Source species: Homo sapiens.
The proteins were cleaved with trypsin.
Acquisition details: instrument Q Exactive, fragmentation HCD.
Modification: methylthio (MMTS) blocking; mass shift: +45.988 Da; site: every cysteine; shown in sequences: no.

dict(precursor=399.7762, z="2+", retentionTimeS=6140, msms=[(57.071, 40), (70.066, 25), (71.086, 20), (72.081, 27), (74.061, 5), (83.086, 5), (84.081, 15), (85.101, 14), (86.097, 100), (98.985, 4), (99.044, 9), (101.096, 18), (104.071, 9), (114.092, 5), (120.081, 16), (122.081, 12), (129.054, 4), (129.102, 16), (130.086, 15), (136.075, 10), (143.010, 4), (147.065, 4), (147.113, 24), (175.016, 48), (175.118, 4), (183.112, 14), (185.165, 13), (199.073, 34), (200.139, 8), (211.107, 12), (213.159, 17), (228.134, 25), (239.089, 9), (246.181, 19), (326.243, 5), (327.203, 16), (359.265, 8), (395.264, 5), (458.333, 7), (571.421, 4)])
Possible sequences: {"LNLVIVK": "99%"}
Modified residues: none
Molecular formula: C38H71N9O9
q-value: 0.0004
Precursor neutral mass: 797.538 Da
Labelled peaks: 147.113 y1 | 246.181 y2 | 359.265 y3 | 458.333 y4 | 571.421 y5 | 228.134 b2 | 129.102 y1-H2O | 130.086 y1-NH3 | 211.107 b2-NH3 | 200.139 a2 | 326.243 internal LVI | 327.203 internal NLV | 72.081 V immonium | 84.081 K-NH3 immonium | 86.097 L/I immonium